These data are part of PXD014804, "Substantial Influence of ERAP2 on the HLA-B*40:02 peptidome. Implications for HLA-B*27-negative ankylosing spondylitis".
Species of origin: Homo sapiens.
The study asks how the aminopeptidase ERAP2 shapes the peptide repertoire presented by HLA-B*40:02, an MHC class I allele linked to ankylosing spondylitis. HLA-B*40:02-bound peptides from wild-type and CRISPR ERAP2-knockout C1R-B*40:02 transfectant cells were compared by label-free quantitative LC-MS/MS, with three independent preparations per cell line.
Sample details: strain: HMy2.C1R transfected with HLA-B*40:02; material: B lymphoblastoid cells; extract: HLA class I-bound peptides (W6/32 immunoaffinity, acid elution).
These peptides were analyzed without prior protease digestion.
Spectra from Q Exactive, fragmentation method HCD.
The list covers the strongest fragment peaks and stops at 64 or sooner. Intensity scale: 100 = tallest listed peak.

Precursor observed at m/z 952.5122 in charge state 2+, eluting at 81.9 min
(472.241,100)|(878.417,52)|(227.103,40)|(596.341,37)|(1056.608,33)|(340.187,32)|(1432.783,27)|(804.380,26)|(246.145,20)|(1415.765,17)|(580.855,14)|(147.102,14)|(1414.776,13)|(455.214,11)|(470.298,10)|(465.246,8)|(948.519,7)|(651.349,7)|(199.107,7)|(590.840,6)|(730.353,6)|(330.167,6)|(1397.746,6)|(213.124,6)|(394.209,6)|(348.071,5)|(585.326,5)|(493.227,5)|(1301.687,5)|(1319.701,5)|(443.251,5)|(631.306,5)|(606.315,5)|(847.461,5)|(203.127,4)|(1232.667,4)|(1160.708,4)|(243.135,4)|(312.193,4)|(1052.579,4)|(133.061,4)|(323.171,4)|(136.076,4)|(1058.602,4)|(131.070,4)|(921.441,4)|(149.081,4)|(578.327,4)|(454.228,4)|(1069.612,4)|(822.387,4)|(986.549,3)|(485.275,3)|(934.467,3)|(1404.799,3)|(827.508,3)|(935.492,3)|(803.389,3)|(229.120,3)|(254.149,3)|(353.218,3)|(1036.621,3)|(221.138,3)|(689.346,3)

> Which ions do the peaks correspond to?
133.061 (y1 +N) | 246.145 (y2 +I) | 472.241 (y4 +PE) | 585.326 (y5 +I) | 485.275 (b5) | 827.508 (b8 +KTL) | 1069.612 (b10 +NQ) | 1232.667 (b11 +Y) | 1319.701 (b12 +S) | 1432.783 (b13 +I) | 229.120 (y2-NH3) | 454.228 (y4-H2O) | 455.214 (y4-NH3) | 596.341 (b6-NH3) | 1052.579 (b10-NH3) | 1301.687 (b12-H2O) | 651.349 (b12-H2O 2+) | 1414.776 (b13-H2O) | 1415.765 (b13-NH3) | 199.107 (internal PE-CO) | 227.103 (internal PE) | 243.135 (internal EI) | 340.187 (internal IPE) | 136.076 (immonium Y)

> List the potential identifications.
VSANLKTLNQYSIPEIN
ID confidence: 99%
Not ruled out: none close

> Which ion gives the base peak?
m/z: 472.241 | Ion: y4 | Description: the last 4 residues (PEIN), charge 1+

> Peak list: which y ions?
y1, y2, y4 and y5.